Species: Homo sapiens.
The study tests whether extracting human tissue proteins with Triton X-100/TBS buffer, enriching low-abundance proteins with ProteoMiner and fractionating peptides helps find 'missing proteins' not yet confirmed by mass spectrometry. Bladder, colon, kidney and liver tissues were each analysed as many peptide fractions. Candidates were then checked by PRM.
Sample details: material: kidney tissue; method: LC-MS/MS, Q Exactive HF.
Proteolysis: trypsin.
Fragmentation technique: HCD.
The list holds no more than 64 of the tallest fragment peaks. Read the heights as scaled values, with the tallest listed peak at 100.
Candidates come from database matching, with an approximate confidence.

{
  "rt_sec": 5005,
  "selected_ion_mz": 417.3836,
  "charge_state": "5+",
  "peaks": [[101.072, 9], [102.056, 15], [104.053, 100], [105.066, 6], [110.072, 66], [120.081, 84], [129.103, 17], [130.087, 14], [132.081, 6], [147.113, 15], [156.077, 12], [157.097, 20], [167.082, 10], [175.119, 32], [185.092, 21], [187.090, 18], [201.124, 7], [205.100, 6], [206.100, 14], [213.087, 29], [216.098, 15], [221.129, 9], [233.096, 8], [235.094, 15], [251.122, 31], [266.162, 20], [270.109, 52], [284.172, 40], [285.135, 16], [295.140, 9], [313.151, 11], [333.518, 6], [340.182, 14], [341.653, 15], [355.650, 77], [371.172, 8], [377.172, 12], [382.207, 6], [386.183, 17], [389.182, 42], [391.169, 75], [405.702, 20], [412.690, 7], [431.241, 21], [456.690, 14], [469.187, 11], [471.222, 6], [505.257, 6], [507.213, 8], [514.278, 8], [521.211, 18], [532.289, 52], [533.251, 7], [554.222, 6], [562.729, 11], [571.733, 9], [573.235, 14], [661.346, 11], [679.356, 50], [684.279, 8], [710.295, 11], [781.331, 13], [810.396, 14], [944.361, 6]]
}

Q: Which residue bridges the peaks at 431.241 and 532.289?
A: The interval measures 101.048 and matches threonine (T), residue mass 101.048.

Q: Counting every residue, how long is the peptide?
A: Peptide length = 17 residues.

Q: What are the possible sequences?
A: PSQMEHAMETMMFTFHK 99%

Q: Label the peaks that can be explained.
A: {"y1": 147.113, "y2": 284.172, "y3": 431.241, "y4": 532.289, "y5": 679.356, "y5++": 340.182, "y6": 810.396, "y6++": 405.702, "y7++": 471.222, "b2": 185.092, "b3": 313.151, "b5": 573.235, "b6": 710.295, "b6++": 355.650, "b7": 781.331, "b7++": 391.169, "b8++": 456.690, "b9++": 521.211, "b10++": 571.733, "y1-H2O": 129.103, "y1-NH3": 130.087, "y2-H2O": 266.162, "y4-H2O": 514.278, "y5-H2O": 661.346, "b2-H2O": 167.082, "b3-H2O": 295.140, "b10-H2O++": 562.729, "a2": 157.097, "int TM-CO": 205.100, "int SQ": 216.098, "int TM": 233.096, "int FH": 285.135, "int TFH": 386.183, "int MEHA": 469.187, "int FTFH": 533.251, "imm Q": 101.072, "imm E": 102.056, "imm M": 104.053, "imm H": 110.072, "imm F": 120.081}

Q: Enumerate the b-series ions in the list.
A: b2, b3, b5, b6, b7, b8, b9 and b10.

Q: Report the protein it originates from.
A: Protein S100-A10 (S100A10, P60903), residues 2 to 18.

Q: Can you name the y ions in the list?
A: y1, y2, y3, y4, y5, y6 and y7.